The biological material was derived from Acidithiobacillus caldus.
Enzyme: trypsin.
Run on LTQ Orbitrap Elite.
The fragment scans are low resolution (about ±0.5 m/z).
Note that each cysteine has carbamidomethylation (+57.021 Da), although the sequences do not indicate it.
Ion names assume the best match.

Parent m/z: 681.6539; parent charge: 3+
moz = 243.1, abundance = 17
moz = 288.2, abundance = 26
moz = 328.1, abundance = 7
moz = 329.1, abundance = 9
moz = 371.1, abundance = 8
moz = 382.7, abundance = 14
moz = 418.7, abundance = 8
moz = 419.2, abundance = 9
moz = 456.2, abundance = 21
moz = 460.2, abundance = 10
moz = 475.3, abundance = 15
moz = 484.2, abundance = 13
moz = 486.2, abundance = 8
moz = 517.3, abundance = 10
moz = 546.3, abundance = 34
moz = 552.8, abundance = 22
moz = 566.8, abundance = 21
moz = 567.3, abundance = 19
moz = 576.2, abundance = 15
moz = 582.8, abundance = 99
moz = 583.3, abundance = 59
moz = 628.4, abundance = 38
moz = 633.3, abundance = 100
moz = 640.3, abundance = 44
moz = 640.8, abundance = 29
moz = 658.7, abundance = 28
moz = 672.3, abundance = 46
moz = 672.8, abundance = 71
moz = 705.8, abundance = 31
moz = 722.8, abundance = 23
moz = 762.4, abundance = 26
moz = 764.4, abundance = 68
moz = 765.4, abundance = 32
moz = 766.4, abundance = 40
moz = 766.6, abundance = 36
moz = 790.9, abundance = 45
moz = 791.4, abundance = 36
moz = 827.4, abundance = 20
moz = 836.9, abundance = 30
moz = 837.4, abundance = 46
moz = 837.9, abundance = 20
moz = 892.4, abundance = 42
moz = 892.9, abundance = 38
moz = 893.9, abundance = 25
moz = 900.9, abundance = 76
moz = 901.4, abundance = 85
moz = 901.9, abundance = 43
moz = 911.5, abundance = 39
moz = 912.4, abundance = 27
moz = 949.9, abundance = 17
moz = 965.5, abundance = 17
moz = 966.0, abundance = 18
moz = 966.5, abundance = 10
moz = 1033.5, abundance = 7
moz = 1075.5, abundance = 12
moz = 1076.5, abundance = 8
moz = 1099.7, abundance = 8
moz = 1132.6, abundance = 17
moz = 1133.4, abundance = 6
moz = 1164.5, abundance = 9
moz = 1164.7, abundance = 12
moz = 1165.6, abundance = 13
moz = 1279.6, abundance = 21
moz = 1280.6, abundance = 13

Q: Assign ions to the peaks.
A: 475.3 y4, 546.3 y5, 633.3 y6, 764.4 y7, 382.7 y7(2+), 911.5 y8, 456.2 y8(2+), 722.8 y12(2+), 837.4 y14(2+), 901.4 y15(2+), 965.5 y16(2+), 243.1 b2, 371.1 b3, 486.2 b4, 1132.6 b9, 566.8 b9(2+), 1279.6 b10, 640.3 b10(2+), 705.8 b11(2+), 329.1 y3-H2O, 484.2 b8-H2O(2+), 765.4 y7 iso1, 912.4 y8 iso1, 1133.4 b9 iso1, 1280.6 b10 iso1

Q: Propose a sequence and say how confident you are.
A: IEQDLDRDFFMSAQEAK
Estimated probability: 0.99

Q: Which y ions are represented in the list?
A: y4, y5, y6, y7, y8, y12, y14, y15 and y16.

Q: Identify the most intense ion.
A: For m/z 633.3, the assignment is y6: the last 6 residues (SAQEAK), charge 1+.

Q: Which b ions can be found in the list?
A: b2, b3, b4, b9, b10 and b11.